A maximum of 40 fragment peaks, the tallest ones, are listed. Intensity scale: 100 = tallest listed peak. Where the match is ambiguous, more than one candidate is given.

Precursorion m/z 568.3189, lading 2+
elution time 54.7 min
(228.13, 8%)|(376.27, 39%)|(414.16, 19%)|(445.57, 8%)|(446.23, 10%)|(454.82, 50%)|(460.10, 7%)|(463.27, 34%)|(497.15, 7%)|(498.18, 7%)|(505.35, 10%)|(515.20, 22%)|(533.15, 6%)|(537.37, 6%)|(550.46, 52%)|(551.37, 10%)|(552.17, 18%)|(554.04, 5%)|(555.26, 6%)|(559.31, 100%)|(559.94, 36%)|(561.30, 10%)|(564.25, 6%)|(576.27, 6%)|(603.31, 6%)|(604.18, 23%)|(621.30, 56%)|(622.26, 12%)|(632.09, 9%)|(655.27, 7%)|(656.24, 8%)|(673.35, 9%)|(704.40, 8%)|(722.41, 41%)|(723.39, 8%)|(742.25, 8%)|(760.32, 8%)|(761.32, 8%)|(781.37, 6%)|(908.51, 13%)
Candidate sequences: {"LNWTGTSK[+229.1629]": "99%"}
Chemical formula: C48[13C]4H83N12[15N]O15
Mass error: -0.3 ppm
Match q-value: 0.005
Source protein: Activator of 90 kDa heat shock protein ATPase homolog 1 (AHSA1, O95433)
Location: 87-94
Measured neutral mass: 1134.623 Da
Residues whose order the peaks leave open: L1-N2
Assignments: 376.27 [y1], 463.27 [y2], 564.25 [y3], 621.30 [y4], 722.41 [y5], 908.51 [y6], 454.82 [y6++], 228.13 [b2], 414.16 [b3], 515.20 [b4], 673.35 [b6], 760.32 [b7], 446.23 [y2-NH3], 603.31 [y4-H2O], 704.40 [y5-H2O], 497.15 [b4-H2O], 498.18 [b4-NH3], 555.26 [b5-NH3], 655.27 [b6-H2O], 656.24 [b6-NH3], 742.25 [b7-H2O], 559.31 [p-H2O++], 622.26 [y4 isotope], 723.39 [y5 isotope]

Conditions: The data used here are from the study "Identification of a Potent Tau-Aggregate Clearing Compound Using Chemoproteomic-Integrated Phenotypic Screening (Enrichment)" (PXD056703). Biological source: Homo sapiens. Experimental condition: strain: SH-SY5Y; material: cell lysate; extract: streptavidin enrichment of probe-labelled proteins. The protein sample was treated with trypsin for digestion. Precursors were fragmented using CID; instrument: Orbitrap Fusion Lumos. Low-resolution MS/MS; allow 0.5 m/z on fragment masses.